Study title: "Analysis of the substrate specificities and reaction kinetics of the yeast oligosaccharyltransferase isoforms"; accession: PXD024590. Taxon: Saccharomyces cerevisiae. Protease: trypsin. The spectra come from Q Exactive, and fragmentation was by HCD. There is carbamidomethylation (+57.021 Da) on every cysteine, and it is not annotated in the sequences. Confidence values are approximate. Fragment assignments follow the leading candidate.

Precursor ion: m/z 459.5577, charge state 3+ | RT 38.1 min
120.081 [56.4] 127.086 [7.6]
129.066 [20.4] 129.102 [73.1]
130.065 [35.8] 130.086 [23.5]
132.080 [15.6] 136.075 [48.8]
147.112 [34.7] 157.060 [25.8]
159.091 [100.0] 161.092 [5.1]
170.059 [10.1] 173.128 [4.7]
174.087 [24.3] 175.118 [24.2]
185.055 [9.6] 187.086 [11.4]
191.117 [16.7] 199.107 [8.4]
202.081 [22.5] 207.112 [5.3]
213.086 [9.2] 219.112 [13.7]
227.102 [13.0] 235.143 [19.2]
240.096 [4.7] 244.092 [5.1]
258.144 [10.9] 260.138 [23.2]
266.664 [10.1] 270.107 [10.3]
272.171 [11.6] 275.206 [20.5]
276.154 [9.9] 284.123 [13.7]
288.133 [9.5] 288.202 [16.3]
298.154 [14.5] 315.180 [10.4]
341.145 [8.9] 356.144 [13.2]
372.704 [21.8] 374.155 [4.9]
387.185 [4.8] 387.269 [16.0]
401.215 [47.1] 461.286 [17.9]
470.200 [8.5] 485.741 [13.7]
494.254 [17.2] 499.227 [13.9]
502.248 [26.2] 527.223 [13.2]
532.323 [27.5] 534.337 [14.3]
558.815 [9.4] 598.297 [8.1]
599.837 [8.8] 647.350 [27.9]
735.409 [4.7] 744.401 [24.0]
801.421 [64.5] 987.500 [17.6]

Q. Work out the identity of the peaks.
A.
- y1, 147.112
- y2, 275.206
- y3, 461.286
- y4, 532.323
- y4^2, 266.664
- y5, 647.350
- y6, 744.401
- y6^2, 372.704
- y7, 801.421
- y7^2, 401.215
- y8, 987.500
- y8^2, 494.254
- b2, 202.081
- y1-H2O, 129.102
- y1-NH3, 130.086
- y8-NH3^2, 485.741
- b2-NH3, 185.055
- a2, 174.087
- internal PD, 213.086
- internal TW-CO, 260.138
- internal GPD, 270.107
- internal PDA, 284.123
- internal TW, 288.133
- internal WK, 315.180
- internal GPDA, 341.145
- internal PDAW, 470.200
- internal PDAWK, 598.297
- immonium W, 159.091

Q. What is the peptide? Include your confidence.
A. NSSTWGPDAWKK (confidence 99%)